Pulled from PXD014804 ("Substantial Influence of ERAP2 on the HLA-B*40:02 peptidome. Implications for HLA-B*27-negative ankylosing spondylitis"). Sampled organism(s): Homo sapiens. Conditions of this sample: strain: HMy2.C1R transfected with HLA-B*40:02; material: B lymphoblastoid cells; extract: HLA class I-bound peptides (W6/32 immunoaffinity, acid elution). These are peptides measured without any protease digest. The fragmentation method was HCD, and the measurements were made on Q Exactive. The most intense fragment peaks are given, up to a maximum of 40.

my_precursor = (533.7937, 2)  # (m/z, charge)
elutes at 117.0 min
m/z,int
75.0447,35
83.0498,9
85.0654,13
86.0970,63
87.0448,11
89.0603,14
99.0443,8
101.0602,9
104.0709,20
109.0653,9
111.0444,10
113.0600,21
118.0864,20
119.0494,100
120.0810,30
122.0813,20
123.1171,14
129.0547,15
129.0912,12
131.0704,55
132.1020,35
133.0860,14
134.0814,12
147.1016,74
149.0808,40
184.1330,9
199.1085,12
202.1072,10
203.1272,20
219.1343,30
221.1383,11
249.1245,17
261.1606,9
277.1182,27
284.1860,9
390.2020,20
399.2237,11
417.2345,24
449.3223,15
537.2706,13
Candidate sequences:
- FEIFLPTSL 99%
Modifications: none
Precursor mass error: -1.7 ppm
Explained intensity: 30%
Backbone bonds with an ion: 6 of 8
Protein: Proteasome activator complex subunit 4 (PSME4, Q14997)
Residues: 214-222
Organism: Homo sapiens
Observed mass: 1065.573 Da
Assigned peaks: {"y1+": 132.1020, "y2+": 219.1343, "y4+": 417.2345, "b2+": 277.1182, "b3+": 390.2020, "b4+": 537.2706, "y4-H2O+": 399.2237, "a2+": 249.1245, "L/I immonium": 86.0970, "F immonium": 120.0810}